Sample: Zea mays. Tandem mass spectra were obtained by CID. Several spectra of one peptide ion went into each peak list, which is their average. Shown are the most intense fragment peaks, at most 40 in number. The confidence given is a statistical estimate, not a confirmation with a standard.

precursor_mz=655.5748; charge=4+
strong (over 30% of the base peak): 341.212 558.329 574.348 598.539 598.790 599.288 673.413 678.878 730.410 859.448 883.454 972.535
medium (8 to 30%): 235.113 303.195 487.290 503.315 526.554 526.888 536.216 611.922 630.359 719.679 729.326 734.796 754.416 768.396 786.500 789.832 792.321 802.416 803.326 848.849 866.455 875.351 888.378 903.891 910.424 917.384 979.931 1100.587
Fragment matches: y7 673.413; y21(4+) 598.539; y6 574.348; y13(2+) 678.878; y21(4+)+i 598.790; b15(2+) 917.384; y15(2+) 802.416; y5 503.315; y8 786.500; b14(2+) 848.849; y12(2+) 630.359; y19(3+) 719.679; b7 888.378; y3 303.195; y16(2+) 866.455; b15(3+) 611.922
Matches:
- LDPHFYDQSC(+57.02)PHAQHIVASIVGK (near certain, 99%)
Theoretical neutral mass: 2618.2700 Da
Bond coverage: 12 of 22
Order taken from the database: L1-D2, P3-H4, F5-D7, S9-C10, H12-Q14, S19-I20, V21-K23